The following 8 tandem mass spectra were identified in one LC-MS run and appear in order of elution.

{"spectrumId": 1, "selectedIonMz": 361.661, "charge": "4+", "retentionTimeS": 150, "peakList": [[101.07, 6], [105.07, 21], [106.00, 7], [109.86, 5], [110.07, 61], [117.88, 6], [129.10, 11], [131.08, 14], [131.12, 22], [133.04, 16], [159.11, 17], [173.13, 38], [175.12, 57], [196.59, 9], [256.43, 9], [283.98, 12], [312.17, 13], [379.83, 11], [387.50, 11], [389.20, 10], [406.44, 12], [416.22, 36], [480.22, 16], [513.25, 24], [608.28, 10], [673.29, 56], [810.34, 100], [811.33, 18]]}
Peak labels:
ion	m/z
y6+	810.34
imm H	110.07
y1+	175.12
y5+	673.29
y4+	513.25
imm C(cam)	133.04
y2+	312.17
Call: SC[Carbamidomethyl]TVSVHC[Carbamidomethyl]SNHR - high
Chemical formula: C55H90N22O20S2

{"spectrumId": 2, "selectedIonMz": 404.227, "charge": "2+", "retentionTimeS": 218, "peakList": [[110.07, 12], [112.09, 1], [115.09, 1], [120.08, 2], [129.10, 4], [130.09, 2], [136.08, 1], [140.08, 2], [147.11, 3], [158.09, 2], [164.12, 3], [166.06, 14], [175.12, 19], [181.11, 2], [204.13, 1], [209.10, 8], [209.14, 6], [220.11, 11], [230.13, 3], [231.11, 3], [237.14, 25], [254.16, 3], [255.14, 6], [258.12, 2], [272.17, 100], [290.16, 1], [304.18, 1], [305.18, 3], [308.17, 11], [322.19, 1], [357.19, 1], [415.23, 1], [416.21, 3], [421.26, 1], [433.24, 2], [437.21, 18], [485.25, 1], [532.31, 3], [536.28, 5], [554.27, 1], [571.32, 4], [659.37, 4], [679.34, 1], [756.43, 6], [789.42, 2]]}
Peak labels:
ion	m/z
y2+	272.17
b2+	237.14
y1+	175.12
internal HALD	437.21
imm H	110.07
b3+	308.17
internal HA	209.10
a2+	209.14
y2-NH3+	255.14
b5+	536.28
y5+	571.32
y2-H2O+	254.16
internal HA-CO	181.11
y1-NH3+	158.09
internal HAL	322.19
b4+	421.26
imm R-NH3	112.09
b3-H2O+	290.16
Call: VHALDPR - very high
Chemical formula: C35H58N12O10

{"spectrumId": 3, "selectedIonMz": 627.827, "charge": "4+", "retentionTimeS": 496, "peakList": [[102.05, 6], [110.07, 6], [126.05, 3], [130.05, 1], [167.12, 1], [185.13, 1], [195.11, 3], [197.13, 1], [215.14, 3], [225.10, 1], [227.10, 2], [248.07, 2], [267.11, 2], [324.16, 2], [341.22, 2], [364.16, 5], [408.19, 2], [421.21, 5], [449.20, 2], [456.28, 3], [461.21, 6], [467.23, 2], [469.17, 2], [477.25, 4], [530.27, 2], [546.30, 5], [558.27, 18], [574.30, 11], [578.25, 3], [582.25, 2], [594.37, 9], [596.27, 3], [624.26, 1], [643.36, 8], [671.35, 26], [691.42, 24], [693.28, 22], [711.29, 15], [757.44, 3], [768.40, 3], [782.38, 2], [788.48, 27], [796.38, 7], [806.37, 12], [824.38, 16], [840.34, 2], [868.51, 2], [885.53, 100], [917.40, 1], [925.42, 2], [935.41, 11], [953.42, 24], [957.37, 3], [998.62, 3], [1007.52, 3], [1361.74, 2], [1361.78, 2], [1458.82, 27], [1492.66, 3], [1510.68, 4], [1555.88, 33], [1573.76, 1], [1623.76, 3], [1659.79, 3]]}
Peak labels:
ion	m/z
y8+	885.53
y14+	1555.88
y7+	788.48
y13+	1458.82
internal PPPEHI	671.35
y6+	691.42
b8+	953.42
b6-H2O+	693.28
internal PPPEH	558.27
b7+	824.38
b6+	711.29
b7-H2O+	806.37
b8-H2O+	935.41
internal PPEHI	574.30
y5+	594.37
a7+	796.38
a1+	102.05
internal PPEH	461.21
imm H	110.07
internal EPPP	421.21
internal PEH	364.16
b13+	1510.68
internal PEHI	477.25
b14+	1623.76
b5+	596.27
b5-H2O+	578.25
b13-H2O+	1492.66
a2+	215.14
y9+	998.62
internal PP	195.11
y12+	1361.78
a8+	925.42
internal EPP	324.16
y8-NH3+	868.51
internal SHED	469.17
internal EP	227.10
y3+	341.22
internal HE	267.11
b4+	467.23
internal PP-CO	167.12
internal SH	225.10
Call: ELSHEDLEPPPEHIPPPPRPPK - very high
Chemical formula: C114H174N30O34

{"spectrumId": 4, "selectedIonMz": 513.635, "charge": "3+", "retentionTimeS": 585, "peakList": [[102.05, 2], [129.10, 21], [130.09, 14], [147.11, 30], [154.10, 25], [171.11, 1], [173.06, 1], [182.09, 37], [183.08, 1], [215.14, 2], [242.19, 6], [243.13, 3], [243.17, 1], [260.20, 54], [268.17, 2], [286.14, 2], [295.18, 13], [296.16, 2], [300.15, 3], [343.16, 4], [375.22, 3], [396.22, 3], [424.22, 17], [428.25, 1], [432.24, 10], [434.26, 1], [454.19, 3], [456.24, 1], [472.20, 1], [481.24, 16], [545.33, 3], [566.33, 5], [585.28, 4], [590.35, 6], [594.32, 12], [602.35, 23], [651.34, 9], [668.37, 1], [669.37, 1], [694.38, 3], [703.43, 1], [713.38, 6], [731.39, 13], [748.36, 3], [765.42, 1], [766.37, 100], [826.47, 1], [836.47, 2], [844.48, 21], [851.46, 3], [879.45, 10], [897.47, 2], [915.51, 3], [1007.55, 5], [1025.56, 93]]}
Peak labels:
ion	m/z
y2+	260.20
y1+	147.11
y1-H2O+	129.10
y1-NH3+	130.09
y6+	590.35
y2-H2O+	242.19
b5+	566.33
b8+	836.47
b2+	215.14
y4+	434.26
b7+	765.42
y2-NH3+	243.17
y7+	703.43
Call: LTLHTAQALGVSSLK - very high
Chemical formula: C68H119N19O21

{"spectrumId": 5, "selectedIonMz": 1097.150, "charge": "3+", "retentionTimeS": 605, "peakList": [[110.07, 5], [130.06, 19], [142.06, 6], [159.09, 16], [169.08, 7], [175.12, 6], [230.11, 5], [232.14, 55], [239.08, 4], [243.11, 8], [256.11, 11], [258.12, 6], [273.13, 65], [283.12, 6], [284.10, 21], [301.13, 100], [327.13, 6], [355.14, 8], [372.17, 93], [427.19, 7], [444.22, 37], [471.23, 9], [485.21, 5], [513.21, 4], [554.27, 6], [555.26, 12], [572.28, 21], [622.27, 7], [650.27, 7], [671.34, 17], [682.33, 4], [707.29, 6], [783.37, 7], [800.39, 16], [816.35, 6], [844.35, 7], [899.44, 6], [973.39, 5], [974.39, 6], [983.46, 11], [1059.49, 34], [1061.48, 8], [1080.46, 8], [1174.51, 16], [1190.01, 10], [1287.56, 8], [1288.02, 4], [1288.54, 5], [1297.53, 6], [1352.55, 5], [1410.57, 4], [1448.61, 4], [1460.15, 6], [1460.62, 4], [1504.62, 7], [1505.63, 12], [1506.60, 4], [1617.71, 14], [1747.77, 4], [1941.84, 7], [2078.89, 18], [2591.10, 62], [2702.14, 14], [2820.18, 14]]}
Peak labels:
ion	m/z
b2+	301.13
b3+	372.17
a2+	273.13
y2+	232.14
y4+	444.22
y9+	1059.49
b5+	572.28
b2-NH3+	284.10
y6+	671.34
imm W	159.09
y7+	800.39
y10+	1174.51
y15+	1617.71
b5-NH3+	555.26
y14+ 13C	1505.63
b4+	471.23
b3-NH3+	355.14
internal PDNWH	650.27
y4-NH3+	427.19
y14+	1504.62
internal PDNWHG	707.29
b2-H2O+	283.12
internal PDN	327.13
y1+	175.12
b5-H2O+	554.27
internal WA	258.12
internal TQ	230.11
imm H	110.07
internal PDNW	513.21
b6-H2O+	682.33
Call: NWAVTQPDNWHGHELGGSEDC[Carbamidomethyl]VEVQPDGR - very high
Chemical formula: C139H201N43O49S

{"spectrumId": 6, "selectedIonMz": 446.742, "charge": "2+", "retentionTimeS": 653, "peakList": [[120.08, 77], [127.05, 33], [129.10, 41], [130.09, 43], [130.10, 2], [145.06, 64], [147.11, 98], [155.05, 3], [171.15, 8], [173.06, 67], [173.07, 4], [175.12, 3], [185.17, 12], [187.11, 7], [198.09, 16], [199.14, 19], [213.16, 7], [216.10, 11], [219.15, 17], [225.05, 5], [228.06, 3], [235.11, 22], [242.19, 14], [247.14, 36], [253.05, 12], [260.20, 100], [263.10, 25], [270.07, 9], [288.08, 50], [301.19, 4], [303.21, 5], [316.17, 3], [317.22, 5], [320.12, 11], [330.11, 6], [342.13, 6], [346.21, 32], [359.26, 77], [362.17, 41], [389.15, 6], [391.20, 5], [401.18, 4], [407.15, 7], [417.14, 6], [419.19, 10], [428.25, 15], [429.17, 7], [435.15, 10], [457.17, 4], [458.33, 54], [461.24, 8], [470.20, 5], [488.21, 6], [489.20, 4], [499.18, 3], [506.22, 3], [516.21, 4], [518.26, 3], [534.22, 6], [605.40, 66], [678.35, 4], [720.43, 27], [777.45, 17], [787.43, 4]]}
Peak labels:
ion	m/z
y2+	260.20
y1+	147.11
imm F	120.08
y3+	359.26
b2+	173.06
y5+	605.40
a2+	145.06
y4+	458.33
b3+	288.08
y1-NH3+	130.09
internal DFV	362.17
y1-H2O+	129.10
internal FV	247.14
internal FVV	346.21
y6+	720.43
internal DF	263.10
internal DF-CO	235.11
internal VV	199.14
y7+	777.45
internal FV-CO	219.15
y2-H2O+	242.19
internal VL-CO	185.17
internal GDF	320.12
internal GDFV	419.19
b4+	435.15
b3-H2O+	270.07
internal DFVV	461.24
internal VV-CO	171.15
a4+	407.15
internal VL	213.16
b5+	534.22
b4-H2O+	417.14
y5++	303.21
b5-H2O+	516.21
a5+	506.22
b2-H2O+	155.05
y1-H2O+ 13C	130.10
Call: DGDFVVLK - very high
Chemical formula: C41H65N9O13

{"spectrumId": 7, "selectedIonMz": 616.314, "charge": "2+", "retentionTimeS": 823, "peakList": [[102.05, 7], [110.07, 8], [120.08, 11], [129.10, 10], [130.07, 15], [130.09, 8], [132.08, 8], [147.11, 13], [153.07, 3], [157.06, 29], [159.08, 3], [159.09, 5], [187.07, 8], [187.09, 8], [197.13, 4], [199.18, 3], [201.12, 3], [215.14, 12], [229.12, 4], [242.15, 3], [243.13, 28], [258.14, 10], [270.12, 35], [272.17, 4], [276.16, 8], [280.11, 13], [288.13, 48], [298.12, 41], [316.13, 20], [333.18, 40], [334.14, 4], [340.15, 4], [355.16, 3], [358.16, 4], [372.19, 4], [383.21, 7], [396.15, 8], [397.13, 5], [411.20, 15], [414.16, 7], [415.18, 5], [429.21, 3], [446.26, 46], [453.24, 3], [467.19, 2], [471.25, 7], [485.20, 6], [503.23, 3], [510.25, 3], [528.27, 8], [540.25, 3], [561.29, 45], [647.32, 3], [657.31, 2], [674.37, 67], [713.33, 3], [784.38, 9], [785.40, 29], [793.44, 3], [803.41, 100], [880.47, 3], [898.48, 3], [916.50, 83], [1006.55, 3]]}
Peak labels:
ion	m/z
y7+	803.41
y8+	916.50
y6+	674.37
a2+	288.13
y4+	446.26
y5+	561.29
b2-H2O+	298.12
y3+	333.18
y7-H2O+	785.40
internal LE	243.13
b2+	316.13
b3-H2O+	411.20
y1+	147.11
internal LE-CO	215.14
y2-H2O+	258.14
y1-H2O+	129.10
y2+	276.16
internal GE	187.07
y1-NH3+	130.09
internal LEID	471.25
a1+	102.05
internal DLGE	415.18
imm W	159.09
internal ID	229.12
internal EID-H2O	340.15
internal EID	358.16
b3+	429.21
b4-H2O+	540.25
internal ID-CO	201.12
internal GE-CO	159.08
y8-H2O+	898.48
Call: EWLEIDLGEK - very high
Chemical formula: C56H86N12O19

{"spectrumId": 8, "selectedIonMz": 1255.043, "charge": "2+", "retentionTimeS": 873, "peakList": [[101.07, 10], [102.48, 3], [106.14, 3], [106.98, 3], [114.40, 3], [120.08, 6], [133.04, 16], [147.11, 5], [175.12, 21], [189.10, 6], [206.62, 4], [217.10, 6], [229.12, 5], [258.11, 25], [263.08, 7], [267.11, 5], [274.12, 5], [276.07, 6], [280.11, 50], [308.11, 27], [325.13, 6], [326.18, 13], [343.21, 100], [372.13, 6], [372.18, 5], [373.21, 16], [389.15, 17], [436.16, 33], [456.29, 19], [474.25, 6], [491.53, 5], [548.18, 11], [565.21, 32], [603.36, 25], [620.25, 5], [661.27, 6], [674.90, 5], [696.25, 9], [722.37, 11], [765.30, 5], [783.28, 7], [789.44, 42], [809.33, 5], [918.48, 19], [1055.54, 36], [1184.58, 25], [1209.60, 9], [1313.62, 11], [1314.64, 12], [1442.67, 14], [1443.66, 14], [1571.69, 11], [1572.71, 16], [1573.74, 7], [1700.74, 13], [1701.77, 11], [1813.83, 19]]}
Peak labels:
ion	m/z
y3+	343.21
a2+	280.11
y6+	789.44
y8+	1055.54
b3+	436.16
b4+	565.21
b2+	308.11
internal QE	258.11
y5+	603.36
y9+	1184.58
y1+	175.12
y7+	918.48
y4+	456.29
y14+	1813.83
a1+	133.04
y11+	1442.67
y13+	1700.74
y3-NH3+	326.18
y10+	1313.62
y12+	1571.69
b4-NH3+	548.18
imm Q	101.07
b5+	696.25
imm F	120.08
b6+	809.33
internal EH	267.11
Call: C[Carbamidomethyl]FQEMLEEEEEHEWFIPAR - very high
Chemical formula: C111H157N27O36S2
Probable co-eluting peptide: DLC[Carbamidomethyl]DGQLEGAEIGSTEITFTPEK [z=2] - y1+ 147.11, b2+ 229.12, y3+ 373.21, b3+ 389.15, y4+ 474.25, y6+ 722.37, y11+ 1209.60

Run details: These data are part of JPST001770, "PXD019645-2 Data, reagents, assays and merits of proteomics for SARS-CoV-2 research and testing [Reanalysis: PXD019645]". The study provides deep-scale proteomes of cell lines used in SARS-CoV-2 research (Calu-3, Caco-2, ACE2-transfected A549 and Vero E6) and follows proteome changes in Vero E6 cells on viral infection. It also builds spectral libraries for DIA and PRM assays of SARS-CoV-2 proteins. Cell line proteomes, deep-scale with peptide fractionation; LC-MS/MS on an Orbitrap Fusion Lumos; reanalysed with MaxQuant. Digestion: trypsin. Instrument for these spectra: Orbitrap Fusion Lumos.